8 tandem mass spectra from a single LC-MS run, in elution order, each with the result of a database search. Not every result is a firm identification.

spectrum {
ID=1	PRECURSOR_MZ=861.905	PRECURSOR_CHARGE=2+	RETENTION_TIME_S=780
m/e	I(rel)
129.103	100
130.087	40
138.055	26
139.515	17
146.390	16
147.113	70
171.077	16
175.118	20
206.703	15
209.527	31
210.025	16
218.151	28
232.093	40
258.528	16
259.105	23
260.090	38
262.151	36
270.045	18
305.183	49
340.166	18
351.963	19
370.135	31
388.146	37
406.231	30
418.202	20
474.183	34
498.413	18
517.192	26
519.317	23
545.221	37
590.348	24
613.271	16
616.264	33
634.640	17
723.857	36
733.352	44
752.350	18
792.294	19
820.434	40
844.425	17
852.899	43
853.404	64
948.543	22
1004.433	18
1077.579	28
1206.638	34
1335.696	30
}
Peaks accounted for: y1 +K 147.113; y2 +A 218.151; y3 +S 305.183; y4 +T 406.231; y5 +L 519.317; y6 +A 590.348; y8 +TE 820.434; y9 +K 948.543; y10 +E 1077.579; y11 +E 1206.638; b2 +(+57.02)-DS 260.090; b3 +Q 388.146; b4 +E 517.192; b8 1004.433; y1-H2O 129.103; y1-NH3 130.087; y13-NH3^2 723.857; b3-H2O 370.135; a2 232.093; precursor-H2O^2 852.899; precursor-NH3^2 853.404; int(SQEE) 474.183
Peptide call: (+57.02)-DSQEEEKTEALTSAK
Reliability: about even, 40%
Alternatives: D(+57.02)SQEEEKTEALTSAK [less likely, 30%]; something unlisted [less likely, 30%]
Localization is not certain.

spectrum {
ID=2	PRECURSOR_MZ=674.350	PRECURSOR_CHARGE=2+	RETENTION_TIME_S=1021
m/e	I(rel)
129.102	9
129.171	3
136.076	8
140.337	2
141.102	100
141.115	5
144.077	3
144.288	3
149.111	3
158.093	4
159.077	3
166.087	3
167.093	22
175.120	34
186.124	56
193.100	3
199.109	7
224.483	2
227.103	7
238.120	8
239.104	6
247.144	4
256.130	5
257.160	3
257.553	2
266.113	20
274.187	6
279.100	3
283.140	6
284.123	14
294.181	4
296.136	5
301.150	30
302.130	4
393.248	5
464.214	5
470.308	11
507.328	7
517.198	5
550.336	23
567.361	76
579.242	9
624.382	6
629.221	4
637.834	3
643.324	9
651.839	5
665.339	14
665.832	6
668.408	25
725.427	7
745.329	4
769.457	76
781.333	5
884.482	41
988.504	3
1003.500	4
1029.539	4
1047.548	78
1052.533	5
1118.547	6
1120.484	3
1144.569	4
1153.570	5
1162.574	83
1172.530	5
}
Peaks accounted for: y1 +R 175.120; y2 +V 274.187; y4 +PV 470.308; y5 +P 567.361; y6 +T 668.408; y7 +T 769.457; y8 +D 884.482; y9 +Y 1047.548; y10 +D 1162.574; b1 +(+57.02)-K 186.124; b2 +D 301.150; b3 +Y 464.214; b4 +D 579.242; b6 +TT 781.333; y1-NH3 158.093; y2-NH3 257.160; y5-NH3 550.336; y9-H2O 1029.539; y10-H2O 1144.569; b2-H2O 283.140; b2-NH3 284.123; precursor-H2O^2 665.339; precursor-NH3^2 665.832; int(TP) 199.109; int(PPV) 294.181; int(PPVV) 393.248; immonium Y 136.076
Peptide call: (+57.02)-KDYDTTPPVVR
Reliability: more likely than not, 80%
Alternatives: K(+57.02)DYDTTPPVVR [less likely, 10%]
Localization is not certain.
Organism: Bos taurus

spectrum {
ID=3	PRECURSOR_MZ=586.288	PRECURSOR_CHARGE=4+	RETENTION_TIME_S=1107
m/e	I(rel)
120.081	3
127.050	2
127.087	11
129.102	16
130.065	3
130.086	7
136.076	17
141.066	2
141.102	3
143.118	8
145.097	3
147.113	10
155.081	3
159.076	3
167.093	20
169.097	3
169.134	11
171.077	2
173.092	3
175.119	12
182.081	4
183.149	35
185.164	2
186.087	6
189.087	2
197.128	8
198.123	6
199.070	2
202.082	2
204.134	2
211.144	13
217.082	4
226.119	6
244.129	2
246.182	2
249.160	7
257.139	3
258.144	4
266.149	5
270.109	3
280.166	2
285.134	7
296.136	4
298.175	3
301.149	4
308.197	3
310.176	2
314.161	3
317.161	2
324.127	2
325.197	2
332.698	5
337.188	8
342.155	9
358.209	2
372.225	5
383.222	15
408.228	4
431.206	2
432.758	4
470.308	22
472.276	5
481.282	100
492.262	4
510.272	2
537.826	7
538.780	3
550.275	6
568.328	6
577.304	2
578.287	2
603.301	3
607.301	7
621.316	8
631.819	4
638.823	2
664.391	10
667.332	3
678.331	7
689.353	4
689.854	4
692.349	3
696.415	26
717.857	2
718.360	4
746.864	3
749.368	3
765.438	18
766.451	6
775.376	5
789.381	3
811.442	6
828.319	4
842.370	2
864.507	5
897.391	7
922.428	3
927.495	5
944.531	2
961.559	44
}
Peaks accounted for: y1 +K 147.113; y4 +PGA 372.225; y7 +PAR 696.415; y8 +D 811.442; y10^2 +AH 510.272; y12^2 +AD(+57.02) 631.819; y13^2 +A 667.332; y14^2 +T 717.857; y15^2 +D 775.376; b2 +HF 285.134; b5 +PPA 550.275; b6 +A 621.316; b7 +A 692.349; y1-H2O 129.102; y1-NH3 130.086; y3-NH3 258.144; b6-H2O 603.301; a2 257.139; immonium F 120.081
Peptide call: HFPPAAATDTAAD(+57.02)AHDPARPGAK
Reliability: less likely, 35%
Alternatives: HFPPAAATDTAADAH(+57.02)DPARPGAK [less likely, 35%]; something unlisted [less likely, 30%]
Localization is not certain.

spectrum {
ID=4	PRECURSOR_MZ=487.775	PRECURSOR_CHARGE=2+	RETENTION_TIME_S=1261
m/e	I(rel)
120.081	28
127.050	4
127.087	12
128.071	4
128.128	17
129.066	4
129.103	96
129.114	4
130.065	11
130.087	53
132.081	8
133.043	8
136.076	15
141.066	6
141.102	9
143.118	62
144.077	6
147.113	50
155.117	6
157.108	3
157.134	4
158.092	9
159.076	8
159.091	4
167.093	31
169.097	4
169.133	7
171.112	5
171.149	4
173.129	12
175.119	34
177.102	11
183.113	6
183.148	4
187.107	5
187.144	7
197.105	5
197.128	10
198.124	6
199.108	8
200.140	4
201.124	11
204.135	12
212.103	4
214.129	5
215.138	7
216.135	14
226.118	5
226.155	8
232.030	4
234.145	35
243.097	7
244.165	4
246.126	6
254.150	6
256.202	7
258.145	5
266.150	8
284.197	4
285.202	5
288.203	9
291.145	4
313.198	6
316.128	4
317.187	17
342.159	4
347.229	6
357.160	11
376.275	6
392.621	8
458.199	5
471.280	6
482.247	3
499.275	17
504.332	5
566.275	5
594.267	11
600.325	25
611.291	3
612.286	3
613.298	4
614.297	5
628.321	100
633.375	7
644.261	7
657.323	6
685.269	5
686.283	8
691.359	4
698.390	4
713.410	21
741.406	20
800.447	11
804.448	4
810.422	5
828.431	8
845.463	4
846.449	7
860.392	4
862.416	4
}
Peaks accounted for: y1 +K 147.113; y2 +S 234.145; y3 +L 347.229; b1 +(+57.02)-R 214.129; b2 +V 313.198; b3 +W 499.275; b4 +E 628.321; b5 +L 741.406; b6 +S 828.431; y1-H2O 129.103; y1-NH3 130.087; y2-H2O 216.135; b3-NH3 482.247; b4-NH3 611.291; b6-H2O 810.422; a2 285.202; a3 471.280; a4 600.325; a5 713.410; a6 800.447; immonium R 129.114; immonium W 159.091
Peptide call: (+57.02)-RVWELSK
Reliability: highly likely, 85%
Alternatives: something unlisted [less likely, 15%]
Calculated mass: 973.5345 Da
Share of listed intensity explained: 44%
Organism: Bos taurus

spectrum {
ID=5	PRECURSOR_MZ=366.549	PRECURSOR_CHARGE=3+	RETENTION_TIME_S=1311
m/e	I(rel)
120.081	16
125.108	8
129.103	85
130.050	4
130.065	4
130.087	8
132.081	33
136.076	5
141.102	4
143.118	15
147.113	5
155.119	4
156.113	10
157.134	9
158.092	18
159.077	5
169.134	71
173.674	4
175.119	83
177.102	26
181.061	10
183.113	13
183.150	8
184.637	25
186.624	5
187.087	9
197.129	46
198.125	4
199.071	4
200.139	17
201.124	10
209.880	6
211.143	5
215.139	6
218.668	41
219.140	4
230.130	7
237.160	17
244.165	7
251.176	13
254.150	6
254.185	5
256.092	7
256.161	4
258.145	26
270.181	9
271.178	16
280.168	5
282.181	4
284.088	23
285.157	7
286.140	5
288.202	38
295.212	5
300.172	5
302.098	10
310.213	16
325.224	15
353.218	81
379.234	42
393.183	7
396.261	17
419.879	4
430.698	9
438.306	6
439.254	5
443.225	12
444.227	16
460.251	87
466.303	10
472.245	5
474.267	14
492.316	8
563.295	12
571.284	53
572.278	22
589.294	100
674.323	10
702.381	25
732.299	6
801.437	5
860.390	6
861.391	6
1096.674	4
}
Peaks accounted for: y1 +R 175.119; y2 +L 288.202; y3 +D(+57.02) 460.251; y4 +E 589.294; y5 +L 702.381; y7^3 +PV 300.172; b2 +AK 200.139; b4 +PV 396.261; y1-NH3 158.092; y2-NH3 271.178; y3-NH3 443.225; y4-H2O 571.284; b2-NH3 183.113; b3-NH3 280.168; b4-NH3 379.234; b5-NH3 492.316; int(PVL) 310.213; int(KPV) 325.224; int(KPVL) 438.306; int(PVLE) 439.254
Peptide call: AKPVLED(+57.02)LR
Reliability: more likely than not, 75%
Alternatives: something unlisted [less likely, 25%]

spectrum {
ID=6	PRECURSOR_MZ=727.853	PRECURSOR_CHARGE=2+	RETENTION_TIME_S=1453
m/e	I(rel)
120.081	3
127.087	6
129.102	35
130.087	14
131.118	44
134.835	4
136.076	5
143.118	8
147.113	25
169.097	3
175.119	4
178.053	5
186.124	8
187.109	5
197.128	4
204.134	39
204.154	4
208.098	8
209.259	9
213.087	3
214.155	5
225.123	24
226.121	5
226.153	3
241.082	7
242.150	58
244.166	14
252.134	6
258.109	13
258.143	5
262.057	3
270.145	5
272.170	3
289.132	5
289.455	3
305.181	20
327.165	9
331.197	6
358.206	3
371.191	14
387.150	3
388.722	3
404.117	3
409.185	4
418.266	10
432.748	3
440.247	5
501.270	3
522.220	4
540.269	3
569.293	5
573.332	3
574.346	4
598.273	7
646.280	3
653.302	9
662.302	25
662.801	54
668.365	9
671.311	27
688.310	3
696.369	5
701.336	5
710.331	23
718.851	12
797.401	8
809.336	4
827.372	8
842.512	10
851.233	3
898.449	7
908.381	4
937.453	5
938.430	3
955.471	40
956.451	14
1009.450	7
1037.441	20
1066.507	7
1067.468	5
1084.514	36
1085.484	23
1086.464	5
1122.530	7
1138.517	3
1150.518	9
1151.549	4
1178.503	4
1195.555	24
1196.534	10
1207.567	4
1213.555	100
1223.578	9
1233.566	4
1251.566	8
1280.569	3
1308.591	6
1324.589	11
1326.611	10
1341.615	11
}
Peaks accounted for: y1 +K 147.113; y2 +G 204.134; y3 +T 305.181; y4 +L 418.266; y5 +E(+21.98) 569.293; y6 +V 668.365; y7 +E 797.401; y8 +T 898.449; y9 +G 955.471; y10 +E 1084.514; y11 +E 1213.555; y12 +Q 1341.615; y12^2 671.311; b2 +IQ 242.150; b3 +E 371.191; b9 1037.441; b10 +L 1150.518; b11 +T 1251.566; b12 +G 1308.591; y1-H2O 129.102; y1-NH3 130.087; y2-H2O 186.124; y2-NH3 187.109; y9-H2O 937.453; y10-H2O 1066.507; y11-H2O 1195.555; y11-NH3 1196.534; y11-H2O^2 598.273; y12-NH3 1324.589; y12-H2O^2 662.302; y12-NH3^2 662.801; b2-NH3 225.123; b11-H2O 1233.566; a2 214.155; a9 1009.450; a10 1122.530; a11 1223.578; precursor-H2O^2 718.851; int(QE) 258.109; int(QEE) 387.150
Peptide call: IQEEGTEVELTGK + a sodium ion in place of a proton (+21.982 Da) (site open)
Reliability: highly likely, 90%
Alternatives: -
Organism: Bos taurus

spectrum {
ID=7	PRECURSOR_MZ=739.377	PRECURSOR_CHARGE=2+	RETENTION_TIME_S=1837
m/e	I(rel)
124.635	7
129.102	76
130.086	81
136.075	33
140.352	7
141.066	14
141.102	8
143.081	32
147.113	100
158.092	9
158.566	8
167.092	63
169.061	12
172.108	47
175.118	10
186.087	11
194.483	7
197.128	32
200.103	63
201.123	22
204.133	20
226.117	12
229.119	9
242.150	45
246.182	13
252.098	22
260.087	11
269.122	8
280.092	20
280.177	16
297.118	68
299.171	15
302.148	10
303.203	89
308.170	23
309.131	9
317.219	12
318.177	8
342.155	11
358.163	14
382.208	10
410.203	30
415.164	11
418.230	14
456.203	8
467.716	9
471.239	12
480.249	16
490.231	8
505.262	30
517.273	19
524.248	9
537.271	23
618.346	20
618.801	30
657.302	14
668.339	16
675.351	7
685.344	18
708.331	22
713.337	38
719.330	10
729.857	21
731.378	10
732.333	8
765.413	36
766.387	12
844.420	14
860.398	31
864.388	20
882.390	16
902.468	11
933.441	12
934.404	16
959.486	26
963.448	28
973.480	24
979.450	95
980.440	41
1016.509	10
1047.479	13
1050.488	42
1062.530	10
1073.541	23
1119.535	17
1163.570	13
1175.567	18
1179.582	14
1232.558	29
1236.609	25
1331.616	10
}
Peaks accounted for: nothing assigned
Peptide call: not identified

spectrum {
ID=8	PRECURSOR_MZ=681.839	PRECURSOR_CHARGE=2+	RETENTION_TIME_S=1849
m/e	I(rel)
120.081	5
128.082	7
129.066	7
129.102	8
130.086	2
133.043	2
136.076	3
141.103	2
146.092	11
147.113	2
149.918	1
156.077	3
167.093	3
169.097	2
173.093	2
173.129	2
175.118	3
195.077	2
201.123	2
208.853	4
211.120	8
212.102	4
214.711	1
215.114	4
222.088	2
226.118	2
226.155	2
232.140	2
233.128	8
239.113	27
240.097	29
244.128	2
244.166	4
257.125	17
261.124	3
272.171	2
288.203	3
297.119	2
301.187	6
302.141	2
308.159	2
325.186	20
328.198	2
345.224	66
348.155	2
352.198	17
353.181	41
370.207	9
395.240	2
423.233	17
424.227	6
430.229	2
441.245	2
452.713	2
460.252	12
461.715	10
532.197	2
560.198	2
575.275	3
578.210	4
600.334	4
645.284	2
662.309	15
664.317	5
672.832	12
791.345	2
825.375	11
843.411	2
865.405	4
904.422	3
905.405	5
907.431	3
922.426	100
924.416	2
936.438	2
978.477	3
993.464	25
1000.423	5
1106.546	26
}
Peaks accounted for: nothing assigned
Peptide call: no reliable match

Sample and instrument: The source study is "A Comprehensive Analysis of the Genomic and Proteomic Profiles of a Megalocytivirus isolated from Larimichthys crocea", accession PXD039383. Source organism: Megalocytivirus sp. Experimental condition: strain: FD201807; material: supernatant of virus-infected cells; genome: OQ475017. Peptides were produced with trypsin as the protease. Instrument = Q Exactive HF; fragmentation = HCD.